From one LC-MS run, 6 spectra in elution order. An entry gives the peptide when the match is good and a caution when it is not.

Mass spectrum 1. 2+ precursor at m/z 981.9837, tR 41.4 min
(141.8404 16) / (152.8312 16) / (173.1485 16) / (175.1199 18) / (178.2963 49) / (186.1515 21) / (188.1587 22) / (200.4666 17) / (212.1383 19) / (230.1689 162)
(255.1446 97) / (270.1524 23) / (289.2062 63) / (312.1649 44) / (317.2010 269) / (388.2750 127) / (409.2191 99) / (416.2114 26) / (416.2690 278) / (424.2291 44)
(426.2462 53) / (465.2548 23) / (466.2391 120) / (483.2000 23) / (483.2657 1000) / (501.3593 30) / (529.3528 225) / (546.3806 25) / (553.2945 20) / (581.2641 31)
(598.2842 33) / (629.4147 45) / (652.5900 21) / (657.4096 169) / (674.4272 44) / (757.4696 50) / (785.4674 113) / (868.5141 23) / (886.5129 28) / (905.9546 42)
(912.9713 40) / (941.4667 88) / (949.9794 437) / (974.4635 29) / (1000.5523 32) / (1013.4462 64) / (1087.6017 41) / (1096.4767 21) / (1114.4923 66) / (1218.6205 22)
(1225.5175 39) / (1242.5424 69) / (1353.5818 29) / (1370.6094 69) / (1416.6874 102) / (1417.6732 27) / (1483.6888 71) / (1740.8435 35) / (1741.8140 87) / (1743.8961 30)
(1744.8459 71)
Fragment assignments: y1 (175.1199); y4 (426.2462); y5 (483.2657); y6 (598.2842); b1 (317.2010); b2 (416.2690); b3 (529.3528); b4 (657.4096); b5 (785.4674); b6 (886.5129); b8 (1000.5523); b9 (1087.6017); b10 (1218.6205); y2-NH3 (255.1446); y3-NH3 (312.1649); y4-NH3 (409.2191); y5-NH3 (466.2391); y6-NH3 (581.2641); y11-CH4SO (1013.4462); y12-CH4SO (1114.4923); y13-CH4SO (1242.5424); y14-CH4SO (1370.6094); y15-CH4SO (1483.6888); b6-H2O (868.5141); b12-CH4SO (1416.6874); a1 (289.2062); a2 (388.2750); a3 (501.3593); a4 (629.4147); a5 (757.4696); prec-CH4SO²⁺ (949.9794); whole tag (230.1689)
Proposed peptide: [+229.1629]-SVLQQTGGSMM[+15.9949]DGPGPR [0.55]; else [+229.1629]-SVLQQTGGSM[+15.9949]MDGPGPR [0.40]
These differ only in where the modification sits.

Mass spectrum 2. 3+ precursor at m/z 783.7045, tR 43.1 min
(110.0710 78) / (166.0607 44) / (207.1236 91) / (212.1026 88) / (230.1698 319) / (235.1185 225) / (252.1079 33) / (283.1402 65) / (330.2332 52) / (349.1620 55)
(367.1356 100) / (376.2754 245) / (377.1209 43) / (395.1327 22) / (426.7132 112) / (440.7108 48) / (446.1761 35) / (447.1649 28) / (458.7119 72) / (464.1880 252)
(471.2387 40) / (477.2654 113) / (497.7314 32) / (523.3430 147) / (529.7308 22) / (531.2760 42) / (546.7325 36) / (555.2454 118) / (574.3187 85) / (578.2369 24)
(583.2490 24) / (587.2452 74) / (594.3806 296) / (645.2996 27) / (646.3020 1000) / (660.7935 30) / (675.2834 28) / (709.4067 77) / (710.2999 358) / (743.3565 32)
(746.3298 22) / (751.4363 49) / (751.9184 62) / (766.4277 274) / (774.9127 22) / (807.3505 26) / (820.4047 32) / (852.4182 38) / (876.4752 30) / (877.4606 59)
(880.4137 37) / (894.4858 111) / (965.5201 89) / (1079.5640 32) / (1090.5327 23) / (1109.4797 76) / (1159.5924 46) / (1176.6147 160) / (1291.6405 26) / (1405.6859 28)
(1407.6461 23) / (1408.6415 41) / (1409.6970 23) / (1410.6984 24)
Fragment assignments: y1 (376.2754); y2 (523.3430); y3 (594.3806); y4 (709.4067); y5 (766.4277); y6 (894.4858); y7 (965.5201); y8 (1079.5640); y9 (1176.6147); y10 (1291.6405); y11 (1405.6859); y13²⁺ (820.4047); b3 (710.2999); b4 (807.3505); b6²⁺ (529.7308); b7²⁺ (587.2452); y6-H2O (876.4752); y6-NH3 (877.4606); y8-H2O²⁺ (531.2760); y9-NH3 (1159.5924); b3-CH4SO (646.3020); b4-CH4SO (743.3565); b5-CH4SO (880.4137); b7-CH4SO (1109.4797); b7-H2O²⁺ (578.2369); int(PNA) (283.1402); int(PHN) (349.1620); int(HND) (367.1356); int(DPHN) (464.1880); int(PNAQGD) (583.2490); int(PHNDPN) (675.2834); imm H (110.0710); whole tag (230.1698)
Proposed peptide: [+229.1629]-M[+15.9949]W[+31.9898]DPHNDPNAQGDAFK[+229.1629] [0.90]
Modified residues: a TMT 6/10/11-plex tag on the N-terminus, oxidation on M1, dioxidation on W2 and a TMT 6/10/11-plex tag on K16

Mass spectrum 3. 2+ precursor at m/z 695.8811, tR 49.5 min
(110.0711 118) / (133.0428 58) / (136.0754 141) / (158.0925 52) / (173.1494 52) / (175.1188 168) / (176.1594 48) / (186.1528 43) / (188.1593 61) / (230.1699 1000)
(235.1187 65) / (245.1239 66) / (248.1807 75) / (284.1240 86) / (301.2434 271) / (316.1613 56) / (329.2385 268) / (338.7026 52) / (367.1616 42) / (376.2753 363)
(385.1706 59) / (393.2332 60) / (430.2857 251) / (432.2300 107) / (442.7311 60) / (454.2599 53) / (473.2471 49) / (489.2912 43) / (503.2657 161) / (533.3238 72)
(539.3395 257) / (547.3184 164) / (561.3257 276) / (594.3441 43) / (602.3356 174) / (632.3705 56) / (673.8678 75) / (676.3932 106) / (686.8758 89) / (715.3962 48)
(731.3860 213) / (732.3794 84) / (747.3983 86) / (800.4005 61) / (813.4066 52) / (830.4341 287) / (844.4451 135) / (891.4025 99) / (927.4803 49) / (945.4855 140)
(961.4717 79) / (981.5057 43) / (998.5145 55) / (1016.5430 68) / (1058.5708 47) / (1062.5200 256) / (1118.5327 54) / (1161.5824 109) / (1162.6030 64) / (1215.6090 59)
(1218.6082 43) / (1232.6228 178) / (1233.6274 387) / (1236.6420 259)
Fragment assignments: y1 (175.1188); y5 (547.3184); y8 (830.4341); y9 (961.4717); y10 (1062.5200); b1 (329.2385); b2 (430.2857); b3 (561.3257); b5 (715.3962); b6 (844.4451); b7 (945.4855); b8 (1058.5708); y1-NH3 (158.0925); y2-NH3 (245.1239); y3-NH3 (316.1613); y8-NH3 (813.4066); b7-H2O (927.4803); a1 (301.2434); a3 (533.3238); prec-H2O²⁺ (686.8758); int(PGE) (284.1240); int(PGET) (385.1706); whole tag (230.1699)
Proposed peptide: [+229.1629]-VTMPGETLASR [0.99]
Modified residues: a TMT 6/10/11-plex tag on the N-terminus

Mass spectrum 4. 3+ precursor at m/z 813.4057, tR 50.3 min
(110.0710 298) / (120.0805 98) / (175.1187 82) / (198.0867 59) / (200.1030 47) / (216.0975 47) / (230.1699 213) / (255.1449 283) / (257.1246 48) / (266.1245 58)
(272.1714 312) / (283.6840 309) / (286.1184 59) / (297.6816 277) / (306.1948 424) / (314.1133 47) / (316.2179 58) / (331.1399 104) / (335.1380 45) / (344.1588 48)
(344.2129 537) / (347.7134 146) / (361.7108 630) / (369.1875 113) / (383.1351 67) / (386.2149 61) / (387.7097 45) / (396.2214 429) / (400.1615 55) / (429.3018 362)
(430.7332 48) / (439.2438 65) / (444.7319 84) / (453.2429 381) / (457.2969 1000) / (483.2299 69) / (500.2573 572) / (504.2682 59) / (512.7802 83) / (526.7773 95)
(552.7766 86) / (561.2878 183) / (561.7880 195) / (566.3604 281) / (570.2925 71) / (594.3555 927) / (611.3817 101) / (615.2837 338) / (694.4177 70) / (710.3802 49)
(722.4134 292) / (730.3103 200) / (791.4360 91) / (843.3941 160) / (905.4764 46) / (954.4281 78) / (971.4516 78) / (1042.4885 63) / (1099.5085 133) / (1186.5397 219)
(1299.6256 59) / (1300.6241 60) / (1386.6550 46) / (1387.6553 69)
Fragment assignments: y1 (175.1187); y2 (272.1714); y3 (386.2149); y4 (500.2573); y5 (615.2837); y6 (730.3103); y7 (843.3941); y8 (971.4516); y9 (1042.4885); y10 (1099.5085); y11 (1186.5397); y12 (1299.6256); y13 (1386.6550); b1 (344.2129); b2 (457.2969); b3 (594.3555); b3²⁺ (297.6816); b4 (722.4134); b4²⁺ (361.7108); b5 (791.4360); b5²⁺ (396.2214); b6 (905.4764); b6²⁺ (453.2429); b7²⁺ (526.7773); b8²⁺ (570.2925); y2-NH3 (255.1449); y3-NH3 (369.1875); y4-NH3 (483.2299); y8-NH3 (954.4281); b5-NH3²⁺ (387.7097); b6-NH3²⁺ (444.7319); b8-H2O²⁺ (561.2878); a1 (316.2179); a2 (429.3018); a3 (566.3604); a4 (694.4177); int(QS[-18.0106]) (198.0867); int(AQ) (200.1030); int(SGA) (216.0975); int(GAQ) (257.1246); int(HQ) (266.1245); int(S[-18.0106]NF) (331.1399); int(SGAQ) (344.1588); imm H (110.0710); imm F (120.0805); whole tag (230.1699); b8-H2O²⁺ 13C (561.7880); y12 13C (1300.6241); y13 13C (1387.6553)
Proposed peptide: [+229.1629]-NLHQS[-18.0106]NFSLSGAQIDDNNPR [0.90]
Modified residues: a TMT 6/10/11-plex tag on the N-terminus and dehydration on S5

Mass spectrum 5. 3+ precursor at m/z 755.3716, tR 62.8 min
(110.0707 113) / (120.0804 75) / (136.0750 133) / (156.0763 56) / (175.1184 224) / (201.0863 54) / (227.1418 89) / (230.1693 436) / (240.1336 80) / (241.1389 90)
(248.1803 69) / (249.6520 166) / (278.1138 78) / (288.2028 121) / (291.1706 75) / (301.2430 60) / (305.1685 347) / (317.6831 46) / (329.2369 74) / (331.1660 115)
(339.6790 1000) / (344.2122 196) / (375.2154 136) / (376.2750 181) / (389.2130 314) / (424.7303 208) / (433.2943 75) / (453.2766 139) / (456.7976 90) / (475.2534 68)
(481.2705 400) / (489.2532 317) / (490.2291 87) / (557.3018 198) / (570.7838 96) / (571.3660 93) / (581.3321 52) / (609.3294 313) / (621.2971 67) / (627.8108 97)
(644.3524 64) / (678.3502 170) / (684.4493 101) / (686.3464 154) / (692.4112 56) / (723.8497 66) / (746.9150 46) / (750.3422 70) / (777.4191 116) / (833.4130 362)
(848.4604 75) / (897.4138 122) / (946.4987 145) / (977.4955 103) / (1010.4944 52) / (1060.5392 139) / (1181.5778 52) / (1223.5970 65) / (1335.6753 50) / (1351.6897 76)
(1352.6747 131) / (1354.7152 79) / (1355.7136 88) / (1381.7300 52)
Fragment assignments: y1 (175.1184); y2 (288.2028); y5 (621.2971); y6 (750.3422); y7 (897.4138); y8 (1010.4944); b1 (344.2122); b2 (481.2705); b2²⁺ (241.1389); b3 (609.3294); b3²⁺ (305.1685); b4 (678.3502); b4²⁺ (339.6790); b5 (777.4191); b5²⁺ (389.2130); b6 (848.4604); b6²⁺ (424.7303); b7 (977.4955); b7²⁺ (489.2532); b8²⁺ (570.7838); b9²⁺ (627.8108); y5-CH4SO (557.3018); y6-CH4SO (686.3464); y7-CH4SO (833.4130); y8-CH4SO (946.4987); y9-CH4SO (1060.5392); y10-CH4SO (1223.5970); b4-NH3²⁺ (331.1660); a2 (453.2766); a3 (581.3321); int(AE) (201.0863); int(S[-18.0106]VA) (240.1336); int(YN) (278.1138); imm H (110.0707); imm F (120.0804); imm Y (136.0750); whole tag (230.1693)
Proposed peptide: [+229.1629]-NHQS[-18.0106]VAEYNIFEGM[+15.9949]ELR [0.90]
Modified residues: a TMT 6/10/11-plex tag on the N-terminus, dehydration on S4 and oxidation on M14

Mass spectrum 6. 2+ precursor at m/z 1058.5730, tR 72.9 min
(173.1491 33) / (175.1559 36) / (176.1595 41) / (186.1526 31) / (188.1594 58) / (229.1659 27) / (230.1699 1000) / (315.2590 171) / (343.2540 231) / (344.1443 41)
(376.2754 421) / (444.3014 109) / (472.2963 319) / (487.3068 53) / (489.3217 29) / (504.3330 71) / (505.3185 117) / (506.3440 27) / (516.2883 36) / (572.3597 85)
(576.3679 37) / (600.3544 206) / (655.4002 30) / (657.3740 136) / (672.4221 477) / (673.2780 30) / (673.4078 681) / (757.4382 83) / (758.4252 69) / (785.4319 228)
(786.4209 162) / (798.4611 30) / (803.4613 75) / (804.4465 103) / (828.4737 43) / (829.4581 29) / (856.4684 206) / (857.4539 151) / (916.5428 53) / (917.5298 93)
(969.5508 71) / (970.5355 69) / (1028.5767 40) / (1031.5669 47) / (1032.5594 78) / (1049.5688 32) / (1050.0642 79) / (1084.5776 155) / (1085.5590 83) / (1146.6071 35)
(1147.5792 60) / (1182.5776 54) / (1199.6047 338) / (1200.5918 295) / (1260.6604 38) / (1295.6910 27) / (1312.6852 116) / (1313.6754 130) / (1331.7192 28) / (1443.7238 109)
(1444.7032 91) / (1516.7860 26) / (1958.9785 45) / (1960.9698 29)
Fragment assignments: y1 (376.2754); y2 (505.3185); y4 (673.4078); y5 (804.4465); y6 (917.5298); y7 (1032.5594); y8 (1147.5792); y9 (1260.6604); y10 (1331.7192); y12 (1516.7860); b1 (343.2540); b2 (472.2963); b3 (600.3544); b4 (657.3740); b5 (785.4319); b6 (856.4684); b7 (969.5508); b8 (1084.5776); b9 (1199.6047); b10 (1312.6852); b11 (1443.7238); y2-H2O (487.3068); y4-H2O (655.4002); y10-H2O (1313.6754); b9-NH3 (1182.5776); a1 (315.2590); a2 (444.3014); a3 (572.3597); a5 (757.4382); a6 (828.4737); prec-H2O²⁺ (1049.5688); prec-NH3²⁺ (1050.0642); int(IDD) (344.1443); whole tag (230.1699)
Proposed peptide: [+229.1629]-LEQGQAIDDLMPAQ[+0.9840]K[+229.1629] [0.80]; else something else [0.20]

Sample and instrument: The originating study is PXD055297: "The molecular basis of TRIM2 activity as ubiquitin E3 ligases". Organisms in this study: Homo sapiens and Mus musculus. Lysis, reduction/alkylation, SP3 trypsin digestion, TMT isobaric labelling, pooling, offline high pH reversed-phase fractionation; nanoLC C18 with DDA on Orbitrap Fusion Lumos, positive mode. Sample conditions: method: TMT isobaric labelling, high pH reversed-phase fractionation, nanoLC-MS/MS DDA; fraction: fraction 11. The digesting enzyme was trypsin. Fragmentation = HCD.